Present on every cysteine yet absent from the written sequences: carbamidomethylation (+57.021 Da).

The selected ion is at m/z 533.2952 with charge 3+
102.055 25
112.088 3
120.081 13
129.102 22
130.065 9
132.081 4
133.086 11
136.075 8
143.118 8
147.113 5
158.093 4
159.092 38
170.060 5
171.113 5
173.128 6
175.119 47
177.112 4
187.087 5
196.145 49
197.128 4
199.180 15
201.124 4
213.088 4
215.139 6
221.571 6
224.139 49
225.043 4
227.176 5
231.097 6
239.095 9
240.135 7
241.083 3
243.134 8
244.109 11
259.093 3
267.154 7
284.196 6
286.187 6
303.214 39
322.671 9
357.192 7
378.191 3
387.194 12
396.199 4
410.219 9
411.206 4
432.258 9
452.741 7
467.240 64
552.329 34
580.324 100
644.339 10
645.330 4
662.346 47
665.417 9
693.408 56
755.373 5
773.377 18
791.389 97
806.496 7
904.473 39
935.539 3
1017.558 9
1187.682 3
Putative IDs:
* (-17.03)-QLWGLLIEETEKR (confidence 0.90)
Modified residues: cyclisation to pyroglutamate on the N-terminus
From protein: Spectrin beta chain, non-erythrocytic 1 (SPTBN1, Q01082)
Location: 1572-1584
Measured neutral mass: 1596.864 Da
Order not shown by the fragments: Q1-W3, G4-L5
Labelled peaks: imm E = 102.055; imm R-NH3 = 112.088; y1-NH3+ = 158.093; imm W = 159.092; y1+ = 175.119; a2+ = 197.128; y4++ = 267.154; int GLL = 284.196; y2-NH3+ = 286.187; y2+ = 303.214; y5-H2O++ = 322.671; int LWG = 357.192; y6-H2O++ = 387.194; y6++ = 396.199; b3+ = 411.206; y3+ = 432.258; y7++ = 452.741; y5-H2O+ = 644.339; y5+ = 662.346; y6-H2O+ = 773.377; y6+ = 791.389; y7+ = 904.473; y8+ = 1017.558

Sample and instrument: organism=Homo sapiens. Conditions of this sample: material: liver tissue; method: LC-MS/MS, Q Exactive HF. The proteins underwent trypsin digestion. Fragmentation technique: HCD.